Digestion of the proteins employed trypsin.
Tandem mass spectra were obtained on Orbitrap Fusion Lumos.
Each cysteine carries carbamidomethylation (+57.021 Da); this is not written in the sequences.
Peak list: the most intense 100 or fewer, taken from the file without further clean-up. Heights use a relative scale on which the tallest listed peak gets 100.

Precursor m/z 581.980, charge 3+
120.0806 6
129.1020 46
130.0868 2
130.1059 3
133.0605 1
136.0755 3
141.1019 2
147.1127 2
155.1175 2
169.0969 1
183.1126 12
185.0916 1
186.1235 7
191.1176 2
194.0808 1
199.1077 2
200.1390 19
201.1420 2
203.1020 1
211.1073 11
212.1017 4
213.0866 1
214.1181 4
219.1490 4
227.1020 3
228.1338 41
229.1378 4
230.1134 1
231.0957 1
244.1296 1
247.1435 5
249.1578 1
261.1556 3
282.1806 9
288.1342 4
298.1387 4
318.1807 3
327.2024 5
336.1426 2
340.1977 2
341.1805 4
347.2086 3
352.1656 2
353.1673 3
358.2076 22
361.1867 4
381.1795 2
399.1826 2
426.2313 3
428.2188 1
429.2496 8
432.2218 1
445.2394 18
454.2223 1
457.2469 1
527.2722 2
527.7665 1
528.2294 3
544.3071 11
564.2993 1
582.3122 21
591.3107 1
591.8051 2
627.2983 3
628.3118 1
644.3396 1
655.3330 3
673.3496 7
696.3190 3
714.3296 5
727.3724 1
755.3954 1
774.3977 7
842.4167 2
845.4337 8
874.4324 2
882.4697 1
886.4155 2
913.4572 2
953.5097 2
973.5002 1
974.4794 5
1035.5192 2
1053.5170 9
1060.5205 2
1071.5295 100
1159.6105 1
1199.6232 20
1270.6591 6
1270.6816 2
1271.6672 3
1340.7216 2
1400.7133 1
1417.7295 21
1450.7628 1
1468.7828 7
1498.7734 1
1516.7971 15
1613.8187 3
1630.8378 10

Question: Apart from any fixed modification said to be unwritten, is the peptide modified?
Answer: No, none to report.

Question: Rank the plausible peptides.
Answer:
  LNVFAKPEATEVSPNK (very strong, 99%)

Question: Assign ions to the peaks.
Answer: 147.1127 [y1+ +K] | 261.1556 [y2+ +N] | 358.2076 [y3+ +P] | 445.2394 [y4+ +S] | 544.3071 [y5+ +V] | 673.3496 [y6+ +E] | 774.3977 [y7+ +T] | 845.4337 [y8+ +A] | 974.4794 [y9+ +E] | 1071.5295 [y10+ +P] | 1199.6232 [y11+ +K] | 1270.6591 [y12+ +A] | 1417.7295 [y13+ +F] | 1516.7971 [y14+ +V] | 1630.8378 [y15+ +N] | 228.1338 [b2+ +LN] | 327.2024 [b3+ +V] | 129.1020 [y1-H2O+] | 130.0868 [y1-NH3+] | 244.1296 [y2-NH3+] | 340.1977 [y3-H2O+] | 341.1805 [y3-NH3+] | 214.1181 [y4-H2O++] | 655.3330 [y6-H2O+] | 1053.5170 [y10-H2O+] | 591.3107 [y11-H2O++] | 1400.7133 [y13-NH3+] | 1498.7734 [y14-H2O+] | 1613.8187 [y15-NH3+] | 211.1073 [b2-NH3+] | 457.2469 [b4-NH3+] | 882.4697 [b8-NH3+] | 953.5097 [b9-NH3+] | 591.8051 [b11-H2O++] | 200.1390 [a2+] | 185.0916 [internal SP] | 199.1077 [internal PE-CO] | 203.1020 [internal TE-CO] | 212.1017 [internal PN] | 213.0866 [internal TE-H2O] | 219.1490 [internal VF-CO] | 227.1020 [internal PE] | 231.0957 [internal TE] | 247.1435 [internal VF] | 298.1387 [internal PEA] | 318.1807 [internal VFA] | 347.2086 [internal FAK] | 361.1867 [internal NVF] | 426.2313 [internal AKPE] | 432.2218 [internal NVFA] | 528.2294 [internal PEATE] | 627.2983 [internal PEATEV] | 120.0806 [immonium F] | 130.1059 [y1-H2O+ iso1] | 201.1420 [a2+ iso1] | 229.1378 [b2+ iso1] | 1271.6672 [y12+ iso1]

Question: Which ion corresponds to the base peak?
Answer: m/z 1071.5295 is y10+: the last 10 residues (PEATEVSPNK), charge 1+.

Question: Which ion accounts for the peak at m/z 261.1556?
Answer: What appears at m/z 261.1556 is y2+, namely the last 2 residues (NK), charge 1+.